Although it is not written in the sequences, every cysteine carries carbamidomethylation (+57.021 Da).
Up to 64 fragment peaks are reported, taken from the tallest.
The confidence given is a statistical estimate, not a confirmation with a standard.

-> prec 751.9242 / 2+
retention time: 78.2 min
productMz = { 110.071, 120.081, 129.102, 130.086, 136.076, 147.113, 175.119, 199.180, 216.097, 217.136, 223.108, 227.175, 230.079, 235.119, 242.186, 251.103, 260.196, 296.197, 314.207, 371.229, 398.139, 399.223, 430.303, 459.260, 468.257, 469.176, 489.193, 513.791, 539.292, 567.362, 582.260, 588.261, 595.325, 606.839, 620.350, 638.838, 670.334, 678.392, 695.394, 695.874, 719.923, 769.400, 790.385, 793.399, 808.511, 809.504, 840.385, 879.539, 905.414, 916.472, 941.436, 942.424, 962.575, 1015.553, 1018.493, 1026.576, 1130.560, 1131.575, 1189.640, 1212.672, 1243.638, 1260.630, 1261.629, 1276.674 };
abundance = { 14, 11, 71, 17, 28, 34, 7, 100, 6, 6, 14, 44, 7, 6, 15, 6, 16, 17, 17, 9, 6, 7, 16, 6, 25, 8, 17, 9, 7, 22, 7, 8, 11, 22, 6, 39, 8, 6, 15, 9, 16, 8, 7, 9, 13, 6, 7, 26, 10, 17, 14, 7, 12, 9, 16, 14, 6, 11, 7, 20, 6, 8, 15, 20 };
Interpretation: IISYM[Oxidation]AIQHGLIK (99%)
Modified residues: oxidation on M5
Monoisotopic mass: 1501.8327 Da
Matched intensity: 68%
Cleavages seen: 10 of 12
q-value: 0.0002
Residues the ladder does not order: I7-Q8
What each peak is: a2 at 199.180 | y1-18 at 129.102 | b2 at 227.175 | y11^2+ at 638.838 | y1 at 147.113 | imm. Y at 136.076 | y8 at 879.539 | y11-64^2+ at 606.839 | y5 at 567.362 | y11-64 at 1212.672 | y11 at 1276.674 | y1-17 at 130.086 | b3 at 314.207 | b3-18 at 296.197 | y4 at 430.303 | parent-64^2+ at 719.923 | y2 at 260.196 | y2-18 at 242.186 | y9 at 1026.576 | imm. H at 110.071 | SY-28 internal at 223.108 | y7 at 808.511 | y9-64 at 962.575 | y10^2+ at 595.325 | y9^2+ at 513.791 | SYM[Oxidation]A internal at 469.176 | y10 at 1189.640 | SY internal at 251.103 | SYM[Oxidation] internal at 398.139 | b4-18 at 459.260 | y6-17 at 678.392 | b10 at 1130.560

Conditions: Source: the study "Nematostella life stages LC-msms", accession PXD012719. Sample organism: Nematostella vectensis. enzyme=trypsin. Mass spectrometer: Q Exactive. Fragmentation method: HCD.